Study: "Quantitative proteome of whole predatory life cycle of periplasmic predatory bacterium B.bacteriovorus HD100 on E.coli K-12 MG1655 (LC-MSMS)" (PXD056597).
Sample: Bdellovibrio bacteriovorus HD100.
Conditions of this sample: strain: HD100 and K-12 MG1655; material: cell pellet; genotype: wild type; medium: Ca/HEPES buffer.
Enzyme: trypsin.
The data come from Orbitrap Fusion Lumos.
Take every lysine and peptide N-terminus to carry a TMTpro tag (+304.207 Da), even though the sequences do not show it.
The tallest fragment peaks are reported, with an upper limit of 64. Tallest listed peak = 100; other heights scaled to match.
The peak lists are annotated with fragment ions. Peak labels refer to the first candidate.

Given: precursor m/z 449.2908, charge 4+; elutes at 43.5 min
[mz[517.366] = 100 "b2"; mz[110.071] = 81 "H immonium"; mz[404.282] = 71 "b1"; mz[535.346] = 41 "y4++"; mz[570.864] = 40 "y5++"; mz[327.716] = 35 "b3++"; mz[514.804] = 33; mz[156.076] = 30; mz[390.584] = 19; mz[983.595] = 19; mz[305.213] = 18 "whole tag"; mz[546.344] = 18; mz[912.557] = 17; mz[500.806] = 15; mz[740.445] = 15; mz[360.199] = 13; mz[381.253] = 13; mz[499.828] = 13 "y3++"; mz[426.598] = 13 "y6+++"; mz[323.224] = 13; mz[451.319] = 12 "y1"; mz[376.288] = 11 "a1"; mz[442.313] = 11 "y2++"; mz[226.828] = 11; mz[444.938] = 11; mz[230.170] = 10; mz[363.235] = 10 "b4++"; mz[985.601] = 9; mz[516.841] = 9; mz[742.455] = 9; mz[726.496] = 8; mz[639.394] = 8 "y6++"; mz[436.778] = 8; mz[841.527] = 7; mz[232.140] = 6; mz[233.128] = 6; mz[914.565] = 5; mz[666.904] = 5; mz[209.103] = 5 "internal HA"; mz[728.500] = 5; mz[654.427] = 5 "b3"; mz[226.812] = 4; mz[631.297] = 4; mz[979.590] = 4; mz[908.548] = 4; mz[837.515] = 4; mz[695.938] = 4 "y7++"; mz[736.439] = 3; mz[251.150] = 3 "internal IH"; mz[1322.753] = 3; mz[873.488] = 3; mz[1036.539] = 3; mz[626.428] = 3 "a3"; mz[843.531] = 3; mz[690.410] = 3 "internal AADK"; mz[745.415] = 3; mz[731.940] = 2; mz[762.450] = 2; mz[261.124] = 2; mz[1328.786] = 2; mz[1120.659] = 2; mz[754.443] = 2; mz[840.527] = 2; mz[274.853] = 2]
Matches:
#1 VIHAADKK 99%
Modifications: only the fixed ones | Theoretical neutral mass: 1793.1345 Da | Mass error: -0.2 ppm | Intensity explained: 57% | Cleavages seen: 7 of 7 | Protein's organism: Bdellovibrio bacteriovorus | Measured neutral mass: 1793.134 Da | Order taken from the database: none